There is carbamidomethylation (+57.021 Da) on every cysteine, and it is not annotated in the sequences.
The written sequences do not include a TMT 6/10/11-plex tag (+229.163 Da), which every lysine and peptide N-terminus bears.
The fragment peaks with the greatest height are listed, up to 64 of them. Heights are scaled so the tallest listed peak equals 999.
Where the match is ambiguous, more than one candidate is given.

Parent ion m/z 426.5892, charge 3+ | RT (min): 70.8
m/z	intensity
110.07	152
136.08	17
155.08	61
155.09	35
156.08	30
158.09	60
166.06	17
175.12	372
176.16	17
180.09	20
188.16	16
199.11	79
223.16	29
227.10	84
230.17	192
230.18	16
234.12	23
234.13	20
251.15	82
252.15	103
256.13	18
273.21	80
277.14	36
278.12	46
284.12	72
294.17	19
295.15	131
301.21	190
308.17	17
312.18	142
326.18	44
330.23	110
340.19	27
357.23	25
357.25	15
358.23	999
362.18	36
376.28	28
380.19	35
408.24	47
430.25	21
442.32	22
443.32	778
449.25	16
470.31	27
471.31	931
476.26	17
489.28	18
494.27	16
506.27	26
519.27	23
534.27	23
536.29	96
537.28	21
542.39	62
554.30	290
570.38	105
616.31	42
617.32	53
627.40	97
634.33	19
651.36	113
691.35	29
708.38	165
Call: AGLVGPELHR (confident, 99%)
Modified residues: only the fixed ones
Chemical formula: C54[13C]4H97N16[15N]O15
Mass error: +0.2 ppm
Share of listed intensity explained: 88%
Backbone bonds with an ion: 8 of 9
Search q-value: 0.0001
Labelled peaks: 110.07 is immonium H; 155.08 is internal GP; 158.09 is y(1)-NH3; 175.12 is y(1); 199.11 is internal PE-CO; 223.16 is internal LH-CO; 227.10 is internal PE; 230.17 is intact tag; 251.15 is internal LH; 273.21 is a(1); 284.12 is internal GPE; 294.17 is y(2)-H2O; 295.15 is y(2)-NH3; 301.21 is b(1); 312.18 is y(2); 326.18 is y(5)++; 330.23 is a(2); 340.19 is internal PEL; 358.23 is b(2); 362.18 is internal ELH-H2O; 380.19 is internal ELH; 408.24 is y(3)-NH3; 443.32 is a(3); 471.31 is b(3); 489.28 is y(9)++; 536.29 is y(4)-H2O; 537.28 is y(4)-NH3; 542.39 is a(4); 554.30 is y(4); 570.38 is b(4); 627.40 is b(5); 634.33 is y(5)-NH3; 651.36 is y(5); 691.35 is y(6)-NH3; 708.38 is y(6)

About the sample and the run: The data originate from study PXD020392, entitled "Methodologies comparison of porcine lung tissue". Organism(s): Sus scrofa domesticus. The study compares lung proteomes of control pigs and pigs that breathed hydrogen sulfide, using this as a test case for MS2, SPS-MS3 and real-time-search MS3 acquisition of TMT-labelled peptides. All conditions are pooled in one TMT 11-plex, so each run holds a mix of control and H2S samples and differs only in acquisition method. Experimental condition: material: lung tissue; tmt mix: control and hydrogen sulfide inhalation lung samples; fraction: fraction 4. Enzymatic digestion was performed using trypsin. Run on Orbitrap Fusion Lumos, fragmented with HCD.